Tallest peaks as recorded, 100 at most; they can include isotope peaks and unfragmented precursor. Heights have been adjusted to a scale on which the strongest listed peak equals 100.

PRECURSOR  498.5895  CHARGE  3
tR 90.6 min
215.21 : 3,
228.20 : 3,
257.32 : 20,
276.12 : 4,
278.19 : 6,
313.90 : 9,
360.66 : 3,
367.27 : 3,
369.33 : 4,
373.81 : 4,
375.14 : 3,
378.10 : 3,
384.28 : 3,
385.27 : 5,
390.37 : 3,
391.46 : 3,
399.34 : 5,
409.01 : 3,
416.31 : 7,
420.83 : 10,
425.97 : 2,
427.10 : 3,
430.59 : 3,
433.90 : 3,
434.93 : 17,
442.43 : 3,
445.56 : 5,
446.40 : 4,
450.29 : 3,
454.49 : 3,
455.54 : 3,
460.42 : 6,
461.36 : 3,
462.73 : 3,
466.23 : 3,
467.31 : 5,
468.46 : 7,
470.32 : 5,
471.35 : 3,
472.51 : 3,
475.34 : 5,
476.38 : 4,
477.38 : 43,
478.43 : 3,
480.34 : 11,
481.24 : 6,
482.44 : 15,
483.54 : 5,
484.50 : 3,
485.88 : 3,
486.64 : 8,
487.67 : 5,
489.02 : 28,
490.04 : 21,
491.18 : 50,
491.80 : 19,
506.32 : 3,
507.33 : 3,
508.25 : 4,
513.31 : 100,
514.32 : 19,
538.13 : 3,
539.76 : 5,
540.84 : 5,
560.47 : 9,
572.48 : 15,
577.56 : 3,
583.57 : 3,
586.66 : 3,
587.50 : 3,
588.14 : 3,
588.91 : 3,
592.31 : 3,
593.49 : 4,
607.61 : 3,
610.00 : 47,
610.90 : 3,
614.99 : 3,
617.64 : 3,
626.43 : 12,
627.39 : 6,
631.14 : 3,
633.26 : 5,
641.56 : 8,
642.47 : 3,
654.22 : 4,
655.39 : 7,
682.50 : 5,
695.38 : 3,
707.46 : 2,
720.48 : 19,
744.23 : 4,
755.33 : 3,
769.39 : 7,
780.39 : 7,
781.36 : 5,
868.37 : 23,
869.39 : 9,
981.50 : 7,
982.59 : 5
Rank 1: DC(+57.02)VHWGLLPPATK - 0.99
Modified residues: carbamidomethylation on C2 | Formula: C68H104N18O18S | Theoretical neutral mass: 1492.7497 Da | Mass error: -2.0 ppm | Neutral mass: 1492.747 Da
Marked peaks:
* 257.32 = y5(2+)
* 276.12 = b2
* 313.90 = y6(2+)
* 375.14 = b3
* 416.31 = y4
* 434.93 = b7(2+)
* 482.44 = b8-18(2+)
* 491.18 = b8(2+)
* 513.31 = y5
* 514.32 = y5 13C
* 560.47 = y10(2+)
* 610.00 = y11(2+)
* 626.43 = y6
* 627.39 = y6 13C
* 755.33 = b6
* 868.37 = b7
* 869.39 = b7 13C
* 981.50 = b8

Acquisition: The sample originates from Magallana gigas. Recorded for this sample: material: gill mitochondria; extract: phosphoprotein-enriched mitochondrial proteins. The protein sample was treated with trypsin for digestion. Fragmentation = CID. Fragment masses are of low resolution, good to about 0.5 m/z.